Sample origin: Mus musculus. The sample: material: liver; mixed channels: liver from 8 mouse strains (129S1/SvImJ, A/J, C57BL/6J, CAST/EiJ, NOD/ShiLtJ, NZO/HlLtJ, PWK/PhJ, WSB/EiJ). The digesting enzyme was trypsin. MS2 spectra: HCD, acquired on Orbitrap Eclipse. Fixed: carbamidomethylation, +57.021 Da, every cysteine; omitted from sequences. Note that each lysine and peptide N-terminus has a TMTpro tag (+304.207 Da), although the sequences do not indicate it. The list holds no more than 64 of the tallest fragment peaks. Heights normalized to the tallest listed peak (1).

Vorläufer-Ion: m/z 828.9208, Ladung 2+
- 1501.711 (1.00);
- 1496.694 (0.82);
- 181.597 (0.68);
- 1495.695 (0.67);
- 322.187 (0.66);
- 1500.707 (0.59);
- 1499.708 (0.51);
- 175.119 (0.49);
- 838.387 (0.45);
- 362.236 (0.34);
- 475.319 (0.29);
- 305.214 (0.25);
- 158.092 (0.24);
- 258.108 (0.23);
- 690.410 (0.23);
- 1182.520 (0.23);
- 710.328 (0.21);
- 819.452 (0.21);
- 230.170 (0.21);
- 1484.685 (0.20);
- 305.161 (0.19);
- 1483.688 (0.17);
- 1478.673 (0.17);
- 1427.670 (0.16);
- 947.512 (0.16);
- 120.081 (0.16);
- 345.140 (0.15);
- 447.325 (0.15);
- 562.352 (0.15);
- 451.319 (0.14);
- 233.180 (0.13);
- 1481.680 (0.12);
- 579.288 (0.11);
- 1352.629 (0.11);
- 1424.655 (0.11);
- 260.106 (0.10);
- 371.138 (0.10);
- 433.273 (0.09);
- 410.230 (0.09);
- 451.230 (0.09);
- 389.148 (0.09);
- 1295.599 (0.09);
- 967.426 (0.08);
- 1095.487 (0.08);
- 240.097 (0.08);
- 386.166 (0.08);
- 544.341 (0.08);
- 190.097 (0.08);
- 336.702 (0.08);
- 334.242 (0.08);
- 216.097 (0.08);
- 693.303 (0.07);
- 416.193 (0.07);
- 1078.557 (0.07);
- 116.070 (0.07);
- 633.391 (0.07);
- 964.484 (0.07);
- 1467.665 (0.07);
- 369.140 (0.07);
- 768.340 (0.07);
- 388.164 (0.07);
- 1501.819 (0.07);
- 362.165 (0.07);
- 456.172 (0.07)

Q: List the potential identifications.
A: GISQEQMQEFR
Estimated confidence: high, 99%

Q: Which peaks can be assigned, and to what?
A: F immonium = 120.081 | y1-NH3 = 158.092 | y1 = 175.119 | y2-NH3 = 305.161 | tag ion = 305.214 | y2 = 322.187 | a1 = 334.242 | int(SQE) = 345.140 | b1 = 362.236 | int(EQM-H2O) = 371.138 | int(QEQ) = 386.166 | int(QMQ) = 388.164 | int(EQM) = 389.148 | a2 = 447.325 | y3 = 451.230 | b2 = 475.319 | b3-H2O = 544.341 | b3 = 562.352 | y4 = 579.288 | b4 = 690.410 | y5-NH3 = 693.303 | y5 = 710.328 | b5 = 819.452 | y6 = 838.387 | b6 = 947.512 | y7 = 967.426 | b7 = 1078.557 | y8 = 1095.487 | y9 = 1182.520 | y10 = 1295.599